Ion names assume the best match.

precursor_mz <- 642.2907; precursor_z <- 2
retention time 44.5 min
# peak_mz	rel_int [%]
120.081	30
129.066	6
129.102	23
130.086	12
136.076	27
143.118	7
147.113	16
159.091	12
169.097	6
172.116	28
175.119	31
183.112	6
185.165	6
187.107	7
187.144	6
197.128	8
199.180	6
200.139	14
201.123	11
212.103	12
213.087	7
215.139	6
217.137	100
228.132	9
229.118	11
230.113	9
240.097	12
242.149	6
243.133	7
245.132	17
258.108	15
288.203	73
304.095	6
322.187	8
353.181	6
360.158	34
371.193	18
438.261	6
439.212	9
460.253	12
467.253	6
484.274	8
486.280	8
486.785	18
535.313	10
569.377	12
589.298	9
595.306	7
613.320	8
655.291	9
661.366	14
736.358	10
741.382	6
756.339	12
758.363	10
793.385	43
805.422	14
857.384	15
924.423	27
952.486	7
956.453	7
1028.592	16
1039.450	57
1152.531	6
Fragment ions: y1+ +R = 175.119 | y2+ +I = 288.203 | y4+ +GD = 460.253 | y5+ +E = 589.298 | y6+ +F = 736.358 | y7+ +G = 793.385 | y8+ +M = 924.423 | y9+ +D = 1039.450 | y10+ +I = 1152.531 | b2+ +MI = 245.132 | b3+ +D = 360.158 | a2+ = 217.137 | int. ID-CO = 201.123 | int. ID = 229.118 | int. DMG = 304.095 | immonium F = 120.081
Leading candidate: MIDMGFEGDIR, 0.99
Formula: C54H86N14O18S2 | Calculated mass: 1282.5686 Da | Error: -1.4 ppm | Backbone bonds with an ion: 9 of 10 | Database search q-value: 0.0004 | From protein: Probable ATP-dependent RNA helicase DDX41 (DDX41, Q9UJV9) | Protein positions: 349-359 | Species: Homo sapiens | Measured neutral mass: 1282.567 Da

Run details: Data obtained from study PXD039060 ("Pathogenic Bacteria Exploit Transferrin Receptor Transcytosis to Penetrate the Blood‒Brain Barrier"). Sample species: Homo sapiens. The sample: strain: HBMEC (human brain microvascular endothelial cells). For digestion, trypsin was used. Acquisition: HCD on Q Exactive HF.